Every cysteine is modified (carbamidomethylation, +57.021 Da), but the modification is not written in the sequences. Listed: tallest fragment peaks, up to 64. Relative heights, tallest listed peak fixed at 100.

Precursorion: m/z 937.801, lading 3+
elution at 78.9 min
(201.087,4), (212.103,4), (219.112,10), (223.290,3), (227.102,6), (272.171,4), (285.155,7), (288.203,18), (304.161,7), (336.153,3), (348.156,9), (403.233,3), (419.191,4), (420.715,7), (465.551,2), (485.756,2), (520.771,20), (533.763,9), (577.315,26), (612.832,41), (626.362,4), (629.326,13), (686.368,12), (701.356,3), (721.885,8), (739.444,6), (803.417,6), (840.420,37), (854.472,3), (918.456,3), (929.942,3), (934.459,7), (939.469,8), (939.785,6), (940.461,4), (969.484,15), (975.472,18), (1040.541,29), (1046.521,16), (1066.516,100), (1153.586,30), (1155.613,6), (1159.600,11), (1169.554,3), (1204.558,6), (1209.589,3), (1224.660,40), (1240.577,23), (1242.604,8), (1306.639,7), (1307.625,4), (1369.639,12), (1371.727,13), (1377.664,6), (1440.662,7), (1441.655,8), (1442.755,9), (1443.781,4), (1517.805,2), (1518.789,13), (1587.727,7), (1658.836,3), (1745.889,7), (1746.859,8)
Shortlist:
  RIQEVIDDALAFAESSPEPNPEDLR	secure
Modifications: none; Elemental formula: C121H191N33O44; Calculated mass: 2810.3723 Da; Intensity explained: 66%; Bond coverage: 15 of 24; From protein: Pyruvate dehydrogenase E1 component subunit alpha (pdhA, P74490); Position in protein: 312-336; Organism: Synechocystis sp.; Measured neutral mass: 2810.381 Da; Order taken from the database: R1-V5, D8-A9, P17-E18, P19-N20, P21-E22, L24-R25
Peak identities: 288.203 y2 +LR; 403.233 y3 +D; 629.326 y5 +PE; 840.420 y7 +PN; 420.715 y7^2+; 1066.516 y9 +PE; 533.763 y9^2+; 1240.577 y11 +SS; 1440.662 y13 +AE; 1587.727 y14 +F; 626.362 b5; 739.444 b6 +I; 854.472 b7 +D; 1040.541 b9 +DA; 520.771 b9^2+; 577.315 b10^2+ +L; 1224.660 b11 +A; 612.832 b11^2+; 1371.727 b12 +F; 686.368 b12^2+; 1442.755 b13 +A; 721.885 b13^2+; 1658.836 b15 +ES; 201.087 internal AE; 212.103 internal PN; 219.112 internal AF; 227.102 internal PE; 348.156 internal FAE; 419.191 internal AFAE; 1441.655 y13 isotope

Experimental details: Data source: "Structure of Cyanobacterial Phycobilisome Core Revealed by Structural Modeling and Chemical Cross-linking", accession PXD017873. Taxon: Synechocystis sp. PCC 6803 substr. GT-S. Recorded for this sample: treatment: BS3 chemical cross-linking. Digestion protease: trypsin. The data come from Q Exactive HF.